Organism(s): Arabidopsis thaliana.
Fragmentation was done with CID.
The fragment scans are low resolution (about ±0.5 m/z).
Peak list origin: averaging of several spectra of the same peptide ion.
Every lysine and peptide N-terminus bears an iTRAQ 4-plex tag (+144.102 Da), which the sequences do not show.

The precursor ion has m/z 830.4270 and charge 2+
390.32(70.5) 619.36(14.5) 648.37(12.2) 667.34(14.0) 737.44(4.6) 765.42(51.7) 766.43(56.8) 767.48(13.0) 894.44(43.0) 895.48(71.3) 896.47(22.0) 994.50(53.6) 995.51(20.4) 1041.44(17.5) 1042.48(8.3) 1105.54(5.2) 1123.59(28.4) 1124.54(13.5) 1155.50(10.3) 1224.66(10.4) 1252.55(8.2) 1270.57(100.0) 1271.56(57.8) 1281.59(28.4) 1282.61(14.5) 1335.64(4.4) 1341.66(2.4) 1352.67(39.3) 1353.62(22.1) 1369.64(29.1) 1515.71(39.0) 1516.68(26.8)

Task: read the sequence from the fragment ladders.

Converting the precursor at m/z 830.4270 (2+) to neutral mass gives 1658.839 Da.

y series, C-terminal end first, starting from the mass of water plus a proton (19.018):
y2 390.32: +371.30 = possibly K(+144.10) + V (order not shown)
y4 619.36: +229.04 = possibly D + N, or Q + T (order not shown)
y5 766.43: +147.07 = F
y6 895.48: +129.05 = E
y7 994.50: +99.02 = V
y8 1123.59: +129.09 = E
y9 1224.66: +101.07 = T
y10 1281.59: +56.93 = G
y11 1352.67: +71.08 = A
Gap between the last y ion and the whole peptide (MH+): 307.18 = Y with the terminal +144.10

b ladder as read from the N-terminus, with a proton (1.007) as the base:
b 765.42: +764.41 = unidentified residues
b 894.44: +129.02 = E
b 1041.44: +147.00 = F
b 1155.50: +114.06 = N
b 1270.57: +115.07 = D
b 1369.64: +99.07 = V
Difference between MH+ less water and the last b ion: 272.20 = K(+144.10)

The matching peptide is YAGTEVEFNDVK; 1658.840 Da is its calculated mass.

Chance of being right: 0.99
Interpreted peaks: 390.32 y_2 | 619.36 y_4 | 648.37 b_5-H2O | 737.44 a_6 | 765.42 b_6 | 766.43 y_5 | 767.48 y_5 13C | 894.44 b_7 | 895.48 y_6 | 896.47 y_6 13C | 994.50 y_7 | 995.51 y_7 13C | 1041.44 b_8 | 1042.48 b_8 13C | 1105.54 y_8-H2O | 1123.59 y_8 | 1124.54 y_8 13C | 1155.50 b_9 | 1224.66 y_9 | 1252.55 b_10-H2O | 1270.57 b_10 | 1271.56 b_10 13C | 1281.59 y_10 | 1282.61 y_10 13C | 1335.64 y_11-NH3 | 1341.66 a_11 | 1352.67 y_11 | 1353.62 y_11 13C | 1369.64 b_11